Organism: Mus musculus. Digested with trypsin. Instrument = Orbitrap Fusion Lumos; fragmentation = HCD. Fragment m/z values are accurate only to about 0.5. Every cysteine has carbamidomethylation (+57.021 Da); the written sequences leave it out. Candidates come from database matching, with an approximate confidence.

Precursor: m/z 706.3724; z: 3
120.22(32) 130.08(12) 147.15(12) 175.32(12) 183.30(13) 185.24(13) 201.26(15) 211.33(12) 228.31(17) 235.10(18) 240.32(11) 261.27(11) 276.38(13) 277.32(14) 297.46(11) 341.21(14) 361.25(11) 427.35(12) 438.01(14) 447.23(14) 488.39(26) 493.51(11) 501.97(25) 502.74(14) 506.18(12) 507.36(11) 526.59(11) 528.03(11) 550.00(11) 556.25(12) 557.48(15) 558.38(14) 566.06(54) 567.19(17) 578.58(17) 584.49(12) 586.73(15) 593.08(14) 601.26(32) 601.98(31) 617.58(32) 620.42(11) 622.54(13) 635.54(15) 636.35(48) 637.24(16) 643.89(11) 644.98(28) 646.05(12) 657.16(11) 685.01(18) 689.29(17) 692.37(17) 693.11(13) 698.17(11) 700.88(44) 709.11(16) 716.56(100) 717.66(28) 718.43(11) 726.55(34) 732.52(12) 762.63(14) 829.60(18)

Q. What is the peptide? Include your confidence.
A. PHQYSIFEQASIVESLLR, almost certain, 98%

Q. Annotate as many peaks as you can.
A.
175.32  y1
488.39  y4
617.58  y5
716.56  y6
829.60  y7
235.10  b2
726.55  b6
501.97  b8²⁺
566.06  b9²⁺
601.26  b10²⁺
644.98  b11²⁺
120.22  F immonium
717.66  y6+i

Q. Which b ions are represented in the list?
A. b2, b6, b8, b9, b10 and b11.

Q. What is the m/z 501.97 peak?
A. The ion observed at m/z 501.97 is b8²⁺. It represents the first 8 residues (PHQYSIFE), charge 2+.

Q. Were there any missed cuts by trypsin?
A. No missed cleavages.